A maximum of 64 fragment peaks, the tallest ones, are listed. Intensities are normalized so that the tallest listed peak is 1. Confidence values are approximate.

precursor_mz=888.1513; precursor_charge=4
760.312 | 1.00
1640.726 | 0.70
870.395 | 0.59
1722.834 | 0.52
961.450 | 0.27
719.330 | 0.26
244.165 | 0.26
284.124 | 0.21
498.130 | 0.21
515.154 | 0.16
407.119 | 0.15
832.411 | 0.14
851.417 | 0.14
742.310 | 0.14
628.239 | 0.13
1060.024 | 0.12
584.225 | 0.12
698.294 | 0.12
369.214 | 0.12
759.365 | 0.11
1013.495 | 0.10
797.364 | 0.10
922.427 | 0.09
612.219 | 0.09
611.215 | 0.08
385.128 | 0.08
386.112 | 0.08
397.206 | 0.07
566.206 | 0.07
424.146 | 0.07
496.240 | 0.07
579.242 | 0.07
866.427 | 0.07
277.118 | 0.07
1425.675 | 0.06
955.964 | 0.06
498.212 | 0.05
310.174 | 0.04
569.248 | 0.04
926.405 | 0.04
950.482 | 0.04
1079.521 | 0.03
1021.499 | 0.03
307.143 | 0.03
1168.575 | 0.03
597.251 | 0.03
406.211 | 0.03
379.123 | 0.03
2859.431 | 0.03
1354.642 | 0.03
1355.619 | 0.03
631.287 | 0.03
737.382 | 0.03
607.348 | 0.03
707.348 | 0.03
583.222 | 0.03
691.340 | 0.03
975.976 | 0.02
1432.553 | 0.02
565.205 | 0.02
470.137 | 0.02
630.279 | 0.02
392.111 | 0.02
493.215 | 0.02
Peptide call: SHC(+57.02)IAEVENDEM(+15.99)PADLPSLAADFVESK(+57.02)DVC(+57.02)K
How sure: 0.35
Alternatives: SHC(+57.02)IAEVENDEM(+15.99)PADLPSLAADFVE(+57.02)SKDVC(+57.02)K (prob. 0.20); SHC(+57.02)IAEVENDEM(+15.99)PADLPSLAADFVESKD(+57.02)VC(+57.02)K (prob. 0.15)
The doubt is over which residue is modified.
Peaks accounted for, assuming the first:
  307.143 y(2)
  385.128 b(3)
  406.211 y(3)
  498.212 b(4)
  569.248 b(5)
  698.294 b(6)
  797.364 b(7)
  922.427 y(7)
  926.405 b(8)
  975.976 y(17)(2+)
  1021.499 y(8)
  1060.024 y(19)(2+)
  1168.575 y(9)
  1354.642 y(11)
  1425.675 y(12)
  1722.834 y(15)

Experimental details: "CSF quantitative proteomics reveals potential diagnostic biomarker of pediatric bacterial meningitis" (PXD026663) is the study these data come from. The sample was obtained from Homo sapiens. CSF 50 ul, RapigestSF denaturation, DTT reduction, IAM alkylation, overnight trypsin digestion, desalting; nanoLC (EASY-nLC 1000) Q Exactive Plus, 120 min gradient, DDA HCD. Experimental condition: material: cerebrospinal fluid. Peptides were generated by digestion with trypsin. The peak lists were processed by MaxQuant, which moves fragments of known charge to their 1+ m/z.